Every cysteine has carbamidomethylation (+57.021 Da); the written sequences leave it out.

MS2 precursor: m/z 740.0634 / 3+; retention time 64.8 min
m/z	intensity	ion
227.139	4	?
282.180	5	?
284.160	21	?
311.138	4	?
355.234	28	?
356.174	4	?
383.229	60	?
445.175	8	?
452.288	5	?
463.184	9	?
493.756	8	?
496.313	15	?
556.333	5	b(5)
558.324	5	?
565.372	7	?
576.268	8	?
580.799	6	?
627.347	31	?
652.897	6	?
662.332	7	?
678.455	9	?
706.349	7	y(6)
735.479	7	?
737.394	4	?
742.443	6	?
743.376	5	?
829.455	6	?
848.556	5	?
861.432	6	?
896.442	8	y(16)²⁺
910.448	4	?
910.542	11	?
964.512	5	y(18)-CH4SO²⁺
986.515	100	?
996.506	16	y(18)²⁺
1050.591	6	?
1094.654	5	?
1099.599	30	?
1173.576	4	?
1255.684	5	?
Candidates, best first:
1. ILSLELLQGM[Oxidation]LEGVSHSFTK (prob. 60%)
Measured neutral mass: 2217.168 Da

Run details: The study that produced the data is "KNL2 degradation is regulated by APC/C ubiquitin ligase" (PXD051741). Sampled organism(s): Arabidopsis thaliana. The protease used was trypsin. The experiment used maXis as its mass spectrometer.